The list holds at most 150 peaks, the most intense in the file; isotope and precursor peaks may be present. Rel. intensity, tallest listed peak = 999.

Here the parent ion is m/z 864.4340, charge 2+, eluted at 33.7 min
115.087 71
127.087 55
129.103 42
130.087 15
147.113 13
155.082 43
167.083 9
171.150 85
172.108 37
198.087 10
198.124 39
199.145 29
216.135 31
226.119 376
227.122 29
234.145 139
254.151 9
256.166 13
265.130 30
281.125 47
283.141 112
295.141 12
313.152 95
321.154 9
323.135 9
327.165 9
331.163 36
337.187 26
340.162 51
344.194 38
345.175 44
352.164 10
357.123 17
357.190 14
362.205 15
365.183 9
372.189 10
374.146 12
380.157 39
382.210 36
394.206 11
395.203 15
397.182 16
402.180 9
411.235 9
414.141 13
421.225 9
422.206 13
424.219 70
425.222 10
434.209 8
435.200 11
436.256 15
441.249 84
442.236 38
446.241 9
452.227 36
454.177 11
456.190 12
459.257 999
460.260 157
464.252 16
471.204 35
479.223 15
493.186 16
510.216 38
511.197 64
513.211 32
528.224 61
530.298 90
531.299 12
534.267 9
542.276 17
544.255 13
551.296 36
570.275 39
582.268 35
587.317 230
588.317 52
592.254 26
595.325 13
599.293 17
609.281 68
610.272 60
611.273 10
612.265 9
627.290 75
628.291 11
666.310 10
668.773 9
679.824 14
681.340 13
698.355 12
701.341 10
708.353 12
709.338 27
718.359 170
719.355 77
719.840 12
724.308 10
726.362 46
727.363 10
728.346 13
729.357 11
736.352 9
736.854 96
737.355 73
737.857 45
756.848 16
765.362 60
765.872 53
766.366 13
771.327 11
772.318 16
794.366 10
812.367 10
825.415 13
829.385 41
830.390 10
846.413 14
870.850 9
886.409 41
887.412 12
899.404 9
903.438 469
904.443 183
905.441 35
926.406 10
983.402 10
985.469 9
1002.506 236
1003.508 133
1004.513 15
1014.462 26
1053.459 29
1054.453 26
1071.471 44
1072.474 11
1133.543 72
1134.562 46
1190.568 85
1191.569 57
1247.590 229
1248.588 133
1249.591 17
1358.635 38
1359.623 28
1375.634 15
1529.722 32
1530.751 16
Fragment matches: 147.113 = y(1) +K, 234.145 = y(2) +S, 362.205 = y(3) +Q, 459.257 = y(4) +P, 530.298 = y(5) +A, 587.317 = y(6) +G, 718.359 = y(7) +M, 846.413 = y(8) +Q, 903.438 = y(9) +G, 452.227 = y(9)^2, 1002.506 = y(10) +V, 1133.543 = y(11) +M, 1190.568 = y(12) +G, 1247.590 = y(13) +G, 736.854 = y(15)^2 +PQ, 1529.722 = y(16) +G, 765.362 = y(16)^2, 199.145 = b(2) +VV, 256.166 = b(3) +G, 595.325 = b(7), 726.362 = b(8) +M, 129.103 = y(1)-H2O, 130.087 = y(1)-NH3, 216.135 = y(2)-H2O, 344.194 = y(3)-H2O, 345.175 = y(3)-NH3, 441.249 = y(4)-H2O, 829.385 = y(8)-NH3, 886.409 = y(9)-NH3, 728.346 = y(15)-NH3^2, 756.848 = y(16)-NH3^2, 464.252 = b(5)-NH3, 708.353 = b(8)-H2O, 709.338 = b(8)-NH3, 171.150 = a(2), 127.087 = internal GP-CO, 155.082 = internal GP, 198.124 = internal PQ-CO, 226.119 = internal PQ, 254.151 = internal VGP, 283.141 = internal GPQ, 295.141 = internal PQS-H2O, 313.152 = internal PQS, 340.162 = internal GPQG, 382.210 = internal VGPQ, 471.204 = internal PQGGM, 570.275 = internal PQGGMV, 227.122 = internal PQ+i, 460.260 = y(4)+i, 531.299 = y(5)+i, 588.317 = y(6)+i, 727.363 = b(8)+i, 737.355 = y(15)^2+i, 737.857 = y(15)^2+2i, 830.390 = y(8)-NH3+i, 887.412 = y(9)-NH3+i, 904.443 = y(9)+i, 905.441 = y(9)+2i, 1003.508 = y(10)+i, 1004.513 = y(10)+2i, 1191.569 = y(12)+i, 1248.588 = y(13)+i, 1249.591 = y(13)+2i
Top candidate: VVGPQGGMVGQMGAPQSK 0.99
Modifications: none
Chemical formula: C72H122N22O23S2
Backbone bonds with an ion: 15 of 17
Protein: Stromal membrane-associated protein 1 (SMAP1, Q8IYB5)
Organism: Homo sapiens
Measured neutral mass: 1726.853 Da

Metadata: Species sampled: Homo sapiens. MS2 fragmentation method: HCD.